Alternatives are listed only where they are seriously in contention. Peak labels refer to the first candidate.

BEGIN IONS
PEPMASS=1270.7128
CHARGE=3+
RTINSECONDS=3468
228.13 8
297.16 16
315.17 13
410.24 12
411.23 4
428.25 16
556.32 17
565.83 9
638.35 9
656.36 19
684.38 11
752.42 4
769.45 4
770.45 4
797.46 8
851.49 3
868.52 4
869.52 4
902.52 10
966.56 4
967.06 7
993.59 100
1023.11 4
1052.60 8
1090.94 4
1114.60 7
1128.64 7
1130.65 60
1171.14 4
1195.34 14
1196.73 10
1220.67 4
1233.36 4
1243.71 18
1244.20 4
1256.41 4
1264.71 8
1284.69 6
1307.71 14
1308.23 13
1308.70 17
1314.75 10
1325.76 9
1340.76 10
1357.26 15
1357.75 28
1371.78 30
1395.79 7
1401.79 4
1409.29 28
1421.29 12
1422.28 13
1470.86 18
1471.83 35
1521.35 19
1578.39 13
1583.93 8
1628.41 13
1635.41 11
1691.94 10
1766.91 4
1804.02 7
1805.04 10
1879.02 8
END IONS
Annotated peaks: y5 (556.32); y6 +Q (684.38); y7 +I (797.46); y9 +PV (993.59); y10 +H (1130.65); y10^2+ (565.83); y11 +I (1243.71); y12 +A (1314.75); y13 +G (1371.78); y14 +V (1470.86); y15 +I (1583.93); y17 +GY (1804.02); y17^2+ (902.52); y18^2+ +K (966.56); y19^2+ +L (1023.11); y23^2+ (1307.71); y24^2+ +V (1357.26); y25^2+ +K (1421.29); y26^2+ +T (1471.83); y27^2+ +V (1521.35); y29^2+ +DI (1635.41); y30^2+ +L (1691.94); b2 +IN (228.13); b3 +S (315.17); b4 +I (428.25); b6 +LD (656.36); b7 +I (769.45); b8 +V (868.52); b11 +TKV (1196.73); b12 +E (1325.76); b16 (1879.02); b24^2+ (1340.76); b25^2+ +H (1409.29); b3-H2O (297.16); b4-H2O (410.24); b4-NH3 (411.23); b6-H2O (638.35); b7-NH3 (752.42); b8-NH3 (851.49); p-H2O^3+ (1264.71); b8 iso1 (869.52); y18^2+ iso1 (967.06); y17 iso1 (1805.04)
Potential peptides:
1. INSILDIVTKVENYYLKGYIVGAIHPVIQPVGQR | near certain, 99%
Modifications: none | Chemical formula: C177H285N45O48 | Monoisotopic mass: 3809.1244 Da | Mass error: -2.0 ppm | Bonds covered: 24 of 33 | Protein's organism: Homo sapiens | Order not fixed by the main ion series: I1-N2, N13-Y15, G18-Y19, P26-V27, P30-R34

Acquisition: The sample is from Homo sapiens. Protease: trypsin. Fragmentation = HCD.